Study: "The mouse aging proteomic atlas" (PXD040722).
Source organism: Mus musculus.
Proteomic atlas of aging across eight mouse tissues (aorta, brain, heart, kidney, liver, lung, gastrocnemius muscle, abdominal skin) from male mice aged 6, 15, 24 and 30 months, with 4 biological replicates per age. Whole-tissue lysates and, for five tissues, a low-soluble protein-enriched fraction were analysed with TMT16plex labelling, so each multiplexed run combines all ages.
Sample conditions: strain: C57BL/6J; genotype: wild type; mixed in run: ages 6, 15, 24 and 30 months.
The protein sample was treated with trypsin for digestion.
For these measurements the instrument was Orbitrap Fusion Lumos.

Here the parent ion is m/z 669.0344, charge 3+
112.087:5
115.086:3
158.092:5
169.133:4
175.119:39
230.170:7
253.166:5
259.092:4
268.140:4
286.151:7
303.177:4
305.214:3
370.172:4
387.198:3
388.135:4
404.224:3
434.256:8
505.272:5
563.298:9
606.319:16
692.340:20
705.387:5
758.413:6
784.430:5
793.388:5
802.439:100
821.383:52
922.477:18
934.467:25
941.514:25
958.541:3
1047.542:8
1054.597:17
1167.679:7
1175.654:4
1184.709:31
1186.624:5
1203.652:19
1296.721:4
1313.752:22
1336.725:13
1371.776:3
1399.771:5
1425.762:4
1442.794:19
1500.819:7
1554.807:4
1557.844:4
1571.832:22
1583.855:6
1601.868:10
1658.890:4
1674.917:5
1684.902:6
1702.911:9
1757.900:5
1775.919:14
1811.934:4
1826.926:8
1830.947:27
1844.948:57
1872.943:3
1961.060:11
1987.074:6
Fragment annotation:
  112.087 Imm-R-NH3
  158.092 y1-NH3+
  175.119 y1+
  259.092 int. EE
  286.151 y2-NH3+
  303.177 y2+
  305.214 whole tag
  387.198 y3-NH3+
  388.135 int. EEE
  404.224 y3+
  434.256 b1+
  505.272 y4+
  563.298 b2+
  606.319 y5+
  692.340 b3+
  705.387 y6+
  784.430 y7-H2O+
  793.388 a4+
  802.439 y7+
  821.383 b4+
  934.467 b5+
  941.514 y8-NH3+
  958.541 y8+
  1047.542 b6+
  1054.597 y9-NH3+
  1167.679 y10-NH3+
  1175.654 a7+
  1184.709 y10+
  1186.624 b7-NH3+
  1203.652 b7+
  1296.721 y11-NH3+
  1313.752 y11+
  1371.776 a9+
  1399.771 b9+
  1425.762 y12-NH3+
  1442.794 y12+
  1500.819 b10+
  1554.807 y13-NH3+
  1571.832 y13+
  1583.855 b11-H2O+
  1601.868 b11+
  1674.917 a12+
  1684.902 b12-H2O+
  1702.911 b12+
Putative peptide: (tmtpro)-EEEELLRPVTTTQR (almost certain)
Elemental formula: C79[13C]7H146N22[15N]2O30
Monoisotopic mass: 2004.0812 Da
Precursor error: +0.1 ppm
Matched intensity: 73%
Backbone bonds with an ion: 13 of 13
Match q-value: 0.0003
Protein match: Titin (Ttn, A2ASS6)
Protein's organism: Mus musculus